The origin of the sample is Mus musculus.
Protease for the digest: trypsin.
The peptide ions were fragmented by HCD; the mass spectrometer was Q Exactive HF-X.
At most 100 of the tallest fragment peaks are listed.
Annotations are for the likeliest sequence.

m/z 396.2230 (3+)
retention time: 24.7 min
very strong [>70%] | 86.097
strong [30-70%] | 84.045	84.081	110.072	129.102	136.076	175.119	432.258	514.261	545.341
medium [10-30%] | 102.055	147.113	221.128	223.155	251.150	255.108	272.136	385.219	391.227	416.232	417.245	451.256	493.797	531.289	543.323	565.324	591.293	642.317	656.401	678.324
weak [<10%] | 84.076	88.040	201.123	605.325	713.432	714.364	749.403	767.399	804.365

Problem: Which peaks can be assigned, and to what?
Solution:
147.113,y1 +K
432.258,y3 +ER
545.341,y4 +L
272.136,b2 +DR
385.219,b3 +L
514.261,b4 +E
642.317,b5 +Q
129.102,y1-18
255.108,b2-17
88.040,a1
84.045,imm E-18
84.081,imm K-17
86.097,imm L/I
102.055,imm E

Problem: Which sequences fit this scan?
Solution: DRLEQLERK
Confidence: 99%